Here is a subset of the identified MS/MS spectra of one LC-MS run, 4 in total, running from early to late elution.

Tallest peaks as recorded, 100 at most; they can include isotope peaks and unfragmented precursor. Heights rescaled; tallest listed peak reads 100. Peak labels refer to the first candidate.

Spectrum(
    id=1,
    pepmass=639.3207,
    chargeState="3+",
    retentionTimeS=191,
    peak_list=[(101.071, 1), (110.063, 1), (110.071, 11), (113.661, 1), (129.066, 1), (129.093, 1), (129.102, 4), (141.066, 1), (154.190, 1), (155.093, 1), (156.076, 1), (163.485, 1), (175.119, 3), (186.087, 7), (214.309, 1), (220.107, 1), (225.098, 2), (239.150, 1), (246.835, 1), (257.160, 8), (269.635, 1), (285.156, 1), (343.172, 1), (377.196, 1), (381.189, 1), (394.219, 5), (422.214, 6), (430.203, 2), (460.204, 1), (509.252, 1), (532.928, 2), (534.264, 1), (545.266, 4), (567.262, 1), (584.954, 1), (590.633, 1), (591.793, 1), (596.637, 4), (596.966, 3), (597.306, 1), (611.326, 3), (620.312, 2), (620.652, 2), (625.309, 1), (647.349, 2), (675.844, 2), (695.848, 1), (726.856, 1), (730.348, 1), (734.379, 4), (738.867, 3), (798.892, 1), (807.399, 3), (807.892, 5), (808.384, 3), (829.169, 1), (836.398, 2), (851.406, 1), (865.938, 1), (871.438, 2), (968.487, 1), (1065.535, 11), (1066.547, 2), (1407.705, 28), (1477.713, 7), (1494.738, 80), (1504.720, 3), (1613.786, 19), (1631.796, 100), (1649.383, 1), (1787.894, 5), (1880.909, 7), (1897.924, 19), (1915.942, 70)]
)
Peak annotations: {"101.07": "a2", "110.07": "immonium H", "129.07": "b2", "175.12": "y1", "186.09": "b3", "225.10": "HS internal", "257.16": "a4", "285.16": "b4", "343.17": "y3-NH3", "381.19": "GVHS internal", "394.22": "a5", "422.21": "b5", "430.20": "y4-NH3", "509.25": "b6", "534.26": "y5", "591.79": "b12 2+", "596.64": "y17 3+", "596.97": "y17 3+ isotope", "611.33": "y11 2+", "620.31": "y18 3+", "620.65": "y18 3+ isotope", "647.35": "y6", "675.84": "y12 2+", "695.85": "y13-NH3 2+", "726.86": "b15-NH3 2+", "734.38": "y7", "738.87": "y14-H2O 2+", "807.40": "y15-H2O 2+", "807.89": "y15-NH3 2+", "851.41": "b9", "865.94": "y16 2+", "871.44": "y8", "968.49": "y9", "1065.54": "y10", "1066.55": "y10 isotope", "1407.71": "y13", "1477.71": "y14-NH3", "1494.74": "y14", "1613.79": "y15-H2O", "1631.80": "y15", "1787.89": "y17", "1915.94": "p"}
Peptide candidates:
1. GAGVHSGERPPHSLSSNAR	99%
Mods: none

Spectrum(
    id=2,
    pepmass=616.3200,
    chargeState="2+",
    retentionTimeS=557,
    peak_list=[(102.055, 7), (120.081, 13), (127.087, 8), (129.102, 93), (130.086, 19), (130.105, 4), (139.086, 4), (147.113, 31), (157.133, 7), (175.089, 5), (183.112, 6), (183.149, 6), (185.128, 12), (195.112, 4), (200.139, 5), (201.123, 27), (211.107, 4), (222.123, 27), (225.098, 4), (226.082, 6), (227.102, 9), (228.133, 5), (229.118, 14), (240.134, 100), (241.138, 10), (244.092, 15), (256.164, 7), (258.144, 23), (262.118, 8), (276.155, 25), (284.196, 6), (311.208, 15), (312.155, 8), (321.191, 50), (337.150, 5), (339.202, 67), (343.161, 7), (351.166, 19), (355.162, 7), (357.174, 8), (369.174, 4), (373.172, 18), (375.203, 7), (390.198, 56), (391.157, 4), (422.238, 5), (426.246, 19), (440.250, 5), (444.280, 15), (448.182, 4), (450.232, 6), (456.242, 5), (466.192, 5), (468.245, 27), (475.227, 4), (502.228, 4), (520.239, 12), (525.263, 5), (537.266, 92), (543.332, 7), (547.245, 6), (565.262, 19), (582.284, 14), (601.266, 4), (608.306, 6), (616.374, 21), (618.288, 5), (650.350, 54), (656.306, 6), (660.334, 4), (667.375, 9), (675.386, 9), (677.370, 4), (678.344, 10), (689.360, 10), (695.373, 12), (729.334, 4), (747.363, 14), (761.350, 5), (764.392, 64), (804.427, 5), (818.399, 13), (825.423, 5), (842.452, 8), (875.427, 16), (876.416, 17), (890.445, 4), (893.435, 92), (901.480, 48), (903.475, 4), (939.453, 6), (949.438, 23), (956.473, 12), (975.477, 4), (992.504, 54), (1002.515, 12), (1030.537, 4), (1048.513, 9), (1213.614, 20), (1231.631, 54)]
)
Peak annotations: {"102.06": "immonium E", "120.08": "immonium F", "129.10": "y1-H2O", "130.09": "y1-NH3", "130.11": "y1-H2O isotope", "147.11": "y1", "200.14": "NL-CO internal", "201.12": "VE-CO internal", "211.11": "VE-H2O internal", "222.12": "b2-H2O", "226.08": "EN-H2O internal", "228.13": "NL internal", "229.12": "VE internal", "240.13": "b2", "241.14": "b2 isotope", "244.09": "EN internal", "258.14": "y2-H2O", "262.12": "FN internal", "276.16": "y2", "311.21": "a3", "321.19": "b3-H2O", "339.20": "b3", "343.16": "VEN internal", "357.17": "ENL internal", "373.17": "y3-NH3", "375.20": "NLF internal", "390.20": "y3", "440.25": "a4", "450.23": "b4-H2O", "456.24": "VENL internal", "468.25": "b4", "520.24": "y4-NH3", "537.27": "y4", "565.26": "b5-NH3", "582.28": "b5", "650.35": "y5", "667.38": "a6", "678.34": "b6-NH3", "695.37": "b6", "747.36": "y6-NH3", "764.39": "y6", "875.43": "y7-H2O", "876.42": "y7-NH3", "893.44": "y7", "939.45": "b8-NH3", "975.48": "y8-NH3", "992.50": "y8", "1231.63": "p"}
Peptide candidates:
1. [-17.0265]-QKVENLFNEK	99%
Mods: cyclisation to pyroglutamate on the N-terminus

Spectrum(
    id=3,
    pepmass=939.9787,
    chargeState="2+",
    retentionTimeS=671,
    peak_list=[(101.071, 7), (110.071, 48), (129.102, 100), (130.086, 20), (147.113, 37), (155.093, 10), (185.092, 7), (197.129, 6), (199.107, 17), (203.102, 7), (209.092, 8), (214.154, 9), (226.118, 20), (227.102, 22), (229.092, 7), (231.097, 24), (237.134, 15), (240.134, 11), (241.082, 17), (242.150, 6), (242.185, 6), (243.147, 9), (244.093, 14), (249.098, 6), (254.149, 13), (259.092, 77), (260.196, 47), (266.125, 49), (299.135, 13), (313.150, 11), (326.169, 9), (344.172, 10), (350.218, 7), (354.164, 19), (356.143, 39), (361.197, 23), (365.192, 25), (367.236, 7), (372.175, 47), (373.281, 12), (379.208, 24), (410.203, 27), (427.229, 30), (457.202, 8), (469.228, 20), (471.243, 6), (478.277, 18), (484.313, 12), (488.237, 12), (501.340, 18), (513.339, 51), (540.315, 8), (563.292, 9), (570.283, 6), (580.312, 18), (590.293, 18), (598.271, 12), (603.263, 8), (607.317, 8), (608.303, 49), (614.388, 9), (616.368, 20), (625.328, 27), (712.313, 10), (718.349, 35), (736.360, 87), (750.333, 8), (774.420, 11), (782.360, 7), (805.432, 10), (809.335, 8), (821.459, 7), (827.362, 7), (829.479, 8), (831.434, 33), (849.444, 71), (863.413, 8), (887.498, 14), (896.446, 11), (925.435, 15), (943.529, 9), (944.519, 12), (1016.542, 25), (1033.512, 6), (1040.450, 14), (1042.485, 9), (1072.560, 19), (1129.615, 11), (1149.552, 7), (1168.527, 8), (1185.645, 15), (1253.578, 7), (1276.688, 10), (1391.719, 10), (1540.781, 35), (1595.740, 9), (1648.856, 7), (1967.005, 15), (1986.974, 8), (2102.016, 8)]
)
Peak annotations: {"129.10": "y1-H2O", "130.09": "y1-NH3", "147.11": "y1", "203.10": "a2", "231.10": "b2", "242.19": "y2-H2O", "260.20": "y2", "488.24": "b4", "513.34": "y5", "603.26": "b5", "614.39": "y6", "750.33": "b6", "774.42": "y7", "863.41": "b7", "887.50": "y8", "1016.54": "y9", "1129.62": "y10", "1276.69": "y11", "1391.72": "y12", "1648.86": "y14"}
Peptide candidates:
1. TEKEDFIELC[+57.0215]TPGVIK	99%
Mods: carbamidomethylation on C10

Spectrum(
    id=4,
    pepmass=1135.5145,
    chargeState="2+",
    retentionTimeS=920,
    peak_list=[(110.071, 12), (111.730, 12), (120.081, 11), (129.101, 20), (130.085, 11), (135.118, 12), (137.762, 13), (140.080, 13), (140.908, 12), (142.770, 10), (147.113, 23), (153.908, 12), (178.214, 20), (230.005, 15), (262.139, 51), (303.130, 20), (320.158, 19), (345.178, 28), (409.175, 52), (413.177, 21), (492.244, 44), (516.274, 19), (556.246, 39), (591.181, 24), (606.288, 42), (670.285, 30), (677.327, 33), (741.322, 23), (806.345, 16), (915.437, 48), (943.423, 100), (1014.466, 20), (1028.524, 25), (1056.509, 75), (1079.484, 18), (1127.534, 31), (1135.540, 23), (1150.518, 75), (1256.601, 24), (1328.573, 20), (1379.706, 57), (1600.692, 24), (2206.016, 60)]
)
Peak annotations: {"110.07": "immonium H", "120.08": "immonium F", "129.10": "y1-H2O", "130.09": "y1-NH3", "147.11": "y1", "262.14": "y2", "303.13": "b4", "345.18": "y3-CH4SO", "409.18": "y3", "413.18": "b5-H2O", "492.24": "y4-CH4SO", "556.25": "y4", "606.29": "y5-CH4SO", "670.29": "y5", "677.33": "y6-CH4SO", "741.32": "y6", "915.44": "a9", "943.42": "b9", "1056.51": "b10", "1079.48": "y9-CH4SO", "1150.52": "y10-CH4SO"}
Peptide candidates:
1. GSGTQLFDHIAEC[+57.0215]LANFM[+15.9949]DK	99%
Mods: carbamidomethylation on C13 and oxidation on M18

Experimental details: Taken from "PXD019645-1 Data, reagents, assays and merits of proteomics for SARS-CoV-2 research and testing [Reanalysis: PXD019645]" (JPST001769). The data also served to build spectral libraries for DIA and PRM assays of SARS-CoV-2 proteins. enzyme=trypsin. Spectra from Orbitrap Fusion Lumos.